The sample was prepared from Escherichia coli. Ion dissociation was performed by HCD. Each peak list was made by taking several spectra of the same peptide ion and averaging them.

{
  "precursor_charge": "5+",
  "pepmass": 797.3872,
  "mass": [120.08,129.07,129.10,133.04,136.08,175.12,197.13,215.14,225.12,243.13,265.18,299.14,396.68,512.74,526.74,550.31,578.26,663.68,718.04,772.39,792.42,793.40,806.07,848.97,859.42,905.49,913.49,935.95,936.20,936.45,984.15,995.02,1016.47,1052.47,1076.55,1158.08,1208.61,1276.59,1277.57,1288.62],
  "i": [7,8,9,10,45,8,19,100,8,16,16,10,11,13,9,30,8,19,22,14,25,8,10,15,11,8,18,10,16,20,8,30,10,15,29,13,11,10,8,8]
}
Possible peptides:
* EIPDEVHVDPYLC(cam)TYYYEINNQKPPFNDVRVR [probable]
Chemical formula: C180H264N46O55S | Calculated monoisotopic mass: 3981.8996 Da | Intensity explained: 76% | Bond coverage: 13 of 31 | Protein match: Periplasmic oligopeptide-binding protein OppA (oppA, P23843) | Residues: 285-316 | Taxon: Escherichia coli | Order not shown by the fragments: E1-I2, P3-L12, N20-K23, F26-D28, V29-V31
Fragment annotation:
120.08  Imm-F
133.04  Imm-C(cam)
136.08  Imm-Y
175.12  y1
215.14  a2
225.12  b2-H2O
243.13  b2
265.18  y4 2+
550.31  y9 2+
578.26  internal PDEVH
663.68  y16 3+
718.04  y17 3+
772.39  y18 3+
792.42  y13 2+
806.07  y19 3+
848.97  y14 2+
859.42  y20 3+
905.49  y7
913.49  y15 2+
995.02  y16 2+
1016.47  b9-H2O
1076.55  y17 2+
1158.08  y18 2+
1208.61  y19 2+
1276.59  b11-H2O
1277.57  b11-H2O isotope
1288.62  y20 2+